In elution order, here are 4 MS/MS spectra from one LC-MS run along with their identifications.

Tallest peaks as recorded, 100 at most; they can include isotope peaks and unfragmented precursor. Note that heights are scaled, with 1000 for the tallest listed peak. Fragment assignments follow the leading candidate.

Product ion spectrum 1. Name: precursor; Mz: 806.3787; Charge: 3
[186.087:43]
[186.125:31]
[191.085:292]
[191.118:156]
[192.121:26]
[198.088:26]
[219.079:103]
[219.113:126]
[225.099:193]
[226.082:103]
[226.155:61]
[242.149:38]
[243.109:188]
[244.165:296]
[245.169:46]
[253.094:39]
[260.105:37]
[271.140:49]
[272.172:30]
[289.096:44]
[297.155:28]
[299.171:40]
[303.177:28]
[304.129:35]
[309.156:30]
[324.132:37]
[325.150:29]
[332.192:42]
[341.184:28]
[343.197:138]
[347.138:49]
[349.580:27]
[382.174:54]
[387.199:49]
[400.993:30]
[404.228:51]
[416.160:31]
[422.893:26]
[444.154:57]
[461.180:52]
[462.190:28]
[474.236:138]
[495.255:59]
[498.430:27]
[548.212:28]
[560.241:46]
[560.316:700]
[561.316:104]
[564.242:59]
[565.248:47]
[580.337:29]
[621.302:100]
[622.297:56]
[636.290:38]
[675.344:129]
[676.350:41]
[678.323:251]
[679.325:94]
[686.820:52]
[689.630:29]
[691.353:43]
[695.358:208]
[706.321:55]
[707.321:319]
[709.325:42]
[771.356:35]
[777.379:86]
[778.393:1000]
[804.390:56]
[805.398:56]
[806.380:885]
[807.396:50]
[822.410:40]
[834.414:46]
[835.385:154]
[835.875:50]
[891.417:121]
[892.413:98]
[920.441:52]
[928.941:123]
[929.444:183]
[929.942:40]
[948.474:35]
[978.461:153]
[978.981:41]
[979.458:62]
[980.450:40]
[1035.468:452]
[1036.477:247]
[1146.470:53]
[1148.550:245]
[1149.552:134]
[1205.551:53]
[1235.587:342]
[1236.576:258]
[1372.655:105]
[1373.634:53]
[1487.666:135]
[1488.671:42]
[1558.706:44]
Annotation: 303.177 = y2 +QR, 404.228 = y3 +T, 560.316 = y5 +GV, 675.344 = y6 +D, 804.390 = y7 +E, 891.417 = y8 +S, 978.461 = y9 +S, 1035.468 = y10 +G, 1148.550 = y11 +L, 1235.587 = y12 +S, 1372.655 = y13 +H, 686.820 = y13++, 1487.666 = y14 +D, 1558.706 = y15 +A, 928.941 = y18++ +GLQ, 219.079 = b2 +SM, 347.138 = b3 +Q, 461.180 = b4 +N, 560.241 = b5 +V, 929.444 = b9, 387.199 = y3-NH3, 678.323 = y13-NH3++, 771.356 = y15-NH3++, 835.385 = y16-NH3++, 920.441 = y18-NH3++, 444.154 = b4-NH3, 191.085 = a2, 225.099 = internal HS, 242.149 = internal LQ, 243.109 = internal QN, 253.094 = internal DH, 260.105 = internal MQ, 271.140 = internal NVG, 299.171 = internal GLQ, 324.132 = internal ADH, 561.316 = y5 13C, 676.350 = y6 13C, 805.398 = y7 13C, 892.413 = y8 13C, 979.458 = y9 13C, 1036.477 = y10 13C, 1149.552 = y11 13C, 1488.671 = y14 13C
Interpretation: SMQNVGLQADHSLGSSEDGVTQR via the M+1 peak, 0.99

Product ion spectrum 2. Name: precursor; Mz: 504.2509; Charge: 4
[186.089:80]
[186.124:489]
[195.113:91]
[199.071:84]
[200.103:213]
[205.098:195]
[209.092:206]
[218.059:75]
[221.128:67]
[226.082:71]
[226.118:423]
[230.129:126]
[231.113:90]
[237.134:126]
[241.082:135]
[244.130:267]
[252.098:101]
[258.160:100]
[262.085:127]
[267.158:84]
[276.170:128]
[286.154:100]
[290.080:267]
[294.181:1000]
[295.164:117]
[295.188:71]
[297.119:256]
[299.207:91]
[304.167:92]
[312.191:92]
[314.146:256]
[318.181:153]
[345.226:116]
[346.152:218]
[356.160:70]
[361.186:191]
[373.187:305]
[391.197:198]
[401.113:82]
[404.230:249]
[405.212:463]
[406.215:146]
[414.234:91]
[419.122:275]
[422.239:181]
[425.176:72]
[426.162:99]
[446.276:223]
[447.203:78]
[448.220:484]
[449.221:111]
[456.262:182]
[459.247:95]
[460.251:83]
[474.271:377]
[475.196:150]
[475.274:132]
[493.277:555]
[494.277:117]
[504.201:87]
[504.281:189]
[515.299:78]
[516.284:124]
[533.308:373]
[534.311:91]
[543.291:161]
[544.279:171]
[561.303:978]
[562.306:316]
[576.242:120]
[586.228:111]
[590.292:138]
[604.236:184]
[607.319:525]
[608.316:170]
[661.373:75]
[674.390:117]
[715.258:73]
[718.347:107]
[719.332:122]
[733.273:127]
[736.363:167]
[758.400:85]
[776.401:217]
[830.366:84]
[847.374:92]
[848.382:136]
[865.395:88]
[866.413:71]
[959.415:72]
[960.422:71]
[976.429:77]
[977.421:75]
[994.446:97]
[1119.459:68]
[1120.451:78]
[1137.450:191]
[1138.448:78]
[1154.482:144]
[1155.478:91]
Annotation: 294.181 = y2 +FK, 422.239 = y3 +Q, 493.277 = y4 +A, 607.319 = y5 +N, 304.167 = y5++, 736.363 = y6 +E, 994.446 = y8 +EE, 1154.482 = y9 +C[Carbamidomethyl], 447.203 = y11+++ +GK, 244.130 = b2 +DK, 391.197 = b3 +F, 448.220 = b4 +G, 561.303 = b5 +L, 674.390 = b6 +I, 276.170 = y2-H2O, 404.230 = y3-H2O, 405.212 = y3-NH3, 590.292 = y5-NH3, 718.347 = y6-H2O, 719.332 = y6-NH3, 848.382 = y7-NH3, 976.429 = y8-H2O, 1137.450 = y9-NH3, 226.118 = b2-H2O, 373.187 = b3-H2O, 543.291 = b5-H2O, 544.279 = b5-NH3, 533.308 = a5, 186.089 = internal NA, 186.124 = internal GK, 200.103 = internal AQ, 205.098 = internal FG, 262.085 = internal C[Carbamidomethyl]E-CO, 290.080 = internal C[Carbamidomethyl]E, 299.207 = internal IGK, 314.146 = internal NAQ, 318.181 = internal FGL, 346.152 = internal GKC[Carbamidomethyl], 401.113 = internal C[Carbamidomethyl]EE-H2O, 419.122 = internal C[Carbamidomethyl]EE, 446.276 = internal KFGL, 475.196 = internal GKC[Carbamidomethyl]E, 406.215 = y3-NH3 13C, 449.221 = b4 13C, 494.277 = y4 13C, 534.311 = a5 13C, 562.306 = b5 13C, 1138.448 = y9-NH3 13C, 1155.478 = y9 13C
Interpretation: DKFGLIGKC[Carbamidomethyl]EEENAQFK via the M+1 peak, 0.99

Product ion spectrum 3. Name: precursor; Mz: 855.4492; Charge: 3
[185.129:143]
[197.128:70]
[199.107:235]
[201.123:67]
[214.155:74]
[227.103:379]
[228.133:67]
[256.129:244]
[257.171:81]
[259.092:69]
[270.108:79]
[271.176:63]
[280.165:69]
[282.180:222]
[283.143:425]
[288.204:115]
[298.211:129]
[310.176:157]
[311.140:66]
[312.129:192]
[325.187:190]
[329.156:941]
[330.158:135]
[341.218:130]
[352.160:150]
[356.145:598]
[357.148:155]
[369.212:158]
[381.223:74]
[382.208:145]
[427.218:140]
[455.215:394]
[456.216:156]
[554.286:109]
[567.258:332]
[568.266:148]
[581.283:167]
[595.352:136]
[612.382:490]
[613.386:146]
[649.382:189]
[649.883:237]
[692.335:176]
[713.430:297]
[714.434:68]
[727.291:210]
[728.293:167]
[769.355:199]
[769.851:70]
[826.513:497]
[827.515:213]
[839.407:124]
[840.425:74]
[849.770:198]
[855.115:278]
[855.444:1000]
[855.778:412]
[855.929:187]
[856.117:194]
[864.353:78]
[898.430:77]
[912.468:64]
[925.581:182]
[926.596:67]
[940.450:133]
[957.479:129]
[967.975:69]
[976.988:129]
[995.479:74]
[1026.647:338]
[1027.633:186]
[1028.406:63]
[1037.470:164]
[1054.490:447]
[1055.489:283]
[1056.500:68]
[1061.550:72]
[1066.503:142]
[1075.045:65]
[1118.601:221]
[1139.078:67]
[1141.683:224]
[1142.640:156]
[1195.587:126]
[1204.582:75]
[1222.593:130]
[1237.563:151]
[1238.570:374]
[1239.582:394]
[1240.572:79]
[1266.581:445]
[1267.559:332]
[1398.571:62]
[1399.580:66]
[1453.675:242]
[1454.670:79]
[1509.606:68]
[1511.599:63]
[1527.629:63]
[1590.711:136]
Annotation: 288.204 = y2 +LR, 612.382 = y5 +PVQ, 713.430 = y6 +T, 826.513 = y7 +I, 925.581 = y8 +V, 649.382 = y11++ +RDT, 1061.550 = y18++, 329.156 = b3 +RGD, 692.335 = b6 +LYS, 839.407 = b7 +F, 940.450 = b8 +T, 1054.490 = b9 +N, 1266.581 = b11 +PD, 769.355 = b13++ +RD, 271.176 = y2-NH3, 595.352 = y5-NH3, 312.129 = b3-NH3, 1037.470 = b9-NH3, 855.115 = precursor+++, 325.187 = internal PVQ, 341.218 = internal VQL, 330.158 = b3 13C, 613.386 = y5 13C, 649.883 = y11++ 13C, 714.434 = y6 13C, 769.851 = b13++ 13C, 827.515 = y7 13C, 855.444 = precursor+++ 13C, 855.778 = precursor+++ 13C2, 856.117 = precursor+++ 13C3, 1055.489 = b9 13C, 1056.500 = b9 13C2
Interpretation: RGDLYSFTNPDRDTVITPVQLR via the M+1 peak, 0.99

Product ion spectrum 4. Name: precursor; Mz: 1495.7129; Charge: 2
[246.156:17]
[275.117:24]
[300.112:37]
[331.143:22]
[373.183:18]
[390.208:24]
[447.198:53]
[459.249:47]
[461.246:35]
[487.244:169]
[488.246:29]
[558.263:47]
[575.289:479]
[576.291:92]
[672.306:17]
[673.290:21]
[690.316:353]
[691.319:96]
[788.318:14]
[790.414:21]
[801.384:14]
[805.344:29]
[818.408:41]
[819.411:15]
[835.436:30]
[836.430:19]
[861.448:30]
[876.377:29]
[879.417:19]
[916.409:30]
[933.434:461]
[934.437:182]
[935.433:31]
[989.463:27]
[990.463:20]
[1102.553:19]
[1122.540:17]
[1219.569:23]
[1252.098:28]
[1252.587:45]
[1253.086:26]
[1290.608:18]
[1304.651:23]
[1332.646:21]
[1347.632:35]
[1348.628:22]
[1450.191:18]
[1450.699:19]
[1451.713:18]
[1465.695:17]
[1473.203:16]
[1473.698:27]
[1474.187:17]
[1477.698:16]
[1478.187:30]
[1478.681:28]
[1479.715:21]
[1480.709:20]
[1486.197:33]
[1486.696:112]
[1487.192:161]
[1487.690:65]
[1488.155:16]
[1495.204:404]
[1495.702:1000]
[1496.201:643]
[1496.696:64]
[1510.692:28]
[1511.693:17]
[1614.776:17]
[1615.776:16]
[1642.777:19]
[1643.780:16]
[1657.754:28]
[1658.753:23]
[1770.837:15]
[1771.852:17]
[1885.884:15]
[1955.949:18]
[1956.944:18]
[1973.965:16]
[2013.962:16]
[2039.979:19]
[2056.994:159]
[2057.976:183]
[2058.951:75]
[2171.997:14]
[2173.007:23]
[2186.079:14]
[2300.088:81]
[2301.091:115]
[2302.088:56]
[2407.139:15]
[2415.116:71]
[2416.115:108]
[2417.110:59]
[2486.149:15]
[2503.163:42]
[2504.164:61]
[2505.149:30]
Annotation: 246.156 = y2 +AR, 390.208 = y4 +GS, 461.246 = y5 +A, 575.289 = y6 +N, 690.316 = y7 +D, 805.344 = y8 +D, 876.377 = y9 +A, 989.463 = y10 +L, 1102.553 = y11 +L, 1290.608 = y13 +GM, 1347.632 = y14 +G, 1510.692 = y15 +Y, 1657.754 = y16 +F, 1770.837 = y17 +L, 2171.997 = y21, 2503.163 = y24 +PPH, 331.143 = b3 +GLC[Carbamidomethyl], 487.244 = b4 +R, 818.408 = b7 +PPH, 933.434 = b8 +D, 1219.569 = b11 +TAN, 1332.646 = b12 +L, 1479.715 = b13 +F, 1642.777 = b14 +Y, 2300.088 = b21, 2415.116 = b22 +D, 373.183 = y4-NH3, 558.263 = y6-NH3, 672.306 = y7-H2O, 673.290 = y7-NH3, 788.318 = y8-NH3, 2486.149 = y24-NH3, 801.384 = b7-NH3, 916.409 = b8-NH3, 459.249 = a4, 790.414 = a7, 1304.651 = a12, 1451.713 = a13, 1614.776 = a14, 1486.197 = precursor-H2O++, 1486.696 = precursor-NH3++, 1495.204 = precursor++, 447.198 = internal PPHD, 488.246 = b4 13C, 576.291 = y6 13C, 691.319 = y7 13C, 819.411 = b7 13C, 934.437 = b8 13C, 935.433 = b8 13C2, 990.463 = y10 13C, 1348.628 = y14 13C, 1480.709 = b13 13C, 1487.192 = precursor-NH3++ 13C, 1487.690 = precursor-NH3++ 13C2, 1495.702 = precursor++ 13C, 1496.201 = precursor++ 13C2, 1496.696 = precursor++ 13C3, 1511.693 = y15 13C, 1615.776 = a14 13C, 1643.780 = b14 13C, 1658.753 = y16 13C, 1771.852 = y17 13C, 2173.007 = y21 13C, 2301.091 = b21 13C, 2302.088 = b21 13C2, 2416.115 = b22 13C, 2417.110 = b22 13C2, 2504.164 = y24 13C, 2505.149 = y24 13C2
Interpretation: GLC[Carbamidomethyl]RPPHDTANLFYGGMLLADDNAGSAR via the M+1 peak, 0.99

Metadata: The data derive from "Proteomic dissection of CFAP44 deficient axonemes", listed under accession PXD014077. Taxon: Leishmania mexicana MHOM/GT/2001/U1103. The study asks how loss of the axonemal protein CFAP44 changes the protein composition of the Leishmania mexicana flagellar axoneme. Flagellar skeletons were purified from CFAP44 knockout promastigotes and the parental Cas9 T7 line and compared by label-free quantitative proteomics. Sample conditions: strain: MHOM/GT/2001/U1103 Cas9 T7; material: flagellar skeletons (axonemes) of promastigotes; genotype: parental (Cas9 T7); extract: detergent- and salt-insoluble flagellar skeleton fraction. Proteins were cut into peptides with trypsin. Spectra were acquired by HCD fragmentation; the instrument was Q Exactive.